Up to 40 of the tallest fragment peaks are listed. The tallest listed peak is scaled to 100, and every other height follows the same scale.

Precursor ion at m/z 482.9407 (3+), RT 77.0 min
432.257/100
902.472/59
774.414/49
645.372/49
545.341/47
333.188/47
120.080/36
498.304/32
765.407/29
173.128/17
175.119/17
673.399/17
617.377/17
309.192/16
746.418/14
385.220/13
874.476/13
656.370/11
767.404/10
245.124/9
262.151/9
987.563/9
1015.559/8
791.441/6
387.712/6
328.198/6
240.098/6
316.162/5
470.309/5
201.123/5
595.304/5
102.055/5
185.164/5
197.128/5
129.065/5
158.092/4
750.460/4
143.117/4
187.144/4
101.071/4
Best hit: IRDLFEQIVASR [99%]
Elemental formula: C64H107N19O19
Precursor mass error: +0.8 ppm
Cleavages seen: 9 of 11
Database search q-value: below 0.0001
Observed mass: 1445.800 Da
Order not shown by the fragments: I1-D3
Fragment annotation:
432.257/100 <y4>
902.472/59 <b7>
774.414/49 <b6>
645.372/49 <b5>
545.341/47 <y5>
333.188/47 <y3>
120.080/36 <imm(F)>
498.304/32 <b4>
765.407/29 <n/a>
173.128/17 <n/a>
175.119/17 <y1>
673.399/17 <y6>
617.377/17 <a5>
309.192/16 <n/a>
746.418/14 <a6>
385.220/13 <b3>
874.476/13 <a7>
656.370/11 <y6-NH3>
767.404/10 <n/a>
245.124/9 <y2-NH3>
262.151/9 <y2>
987.563/9 <a8>
1015.559/8 <b8>
791.441/6 <n/a>
387.712/6 <b6++>
328.198/6 <y6-H2O++>
240.098/6 <n/a>
316.162/5 <y3-NH3>
470.309/5 <a4>
201.123/5 <n/a>
595.304/5 <n/a>
102.055/5 <imm(E)>
185.164/5 <n/a>
197.128/5 <n/a>
129.065/5 <n/a>
158.092/4 <y1-NH3>
750.460/4 <n/a>
143.117/4 <n/a>
187.144/4 <n/a>
101.071/4 <imm(Q)>

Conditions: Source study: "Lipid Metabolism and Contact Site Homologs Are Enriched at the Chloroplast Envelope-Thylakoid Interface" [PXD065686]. Source organism: Lathyrus oleraceus. The sample: material: chloroplast membrane fraction; extract: sucrose gradient membrane fraction, in-gel tryptic digest. Digestion was done with trypsin. Analysis was carried out on Orbitrap Eclipse.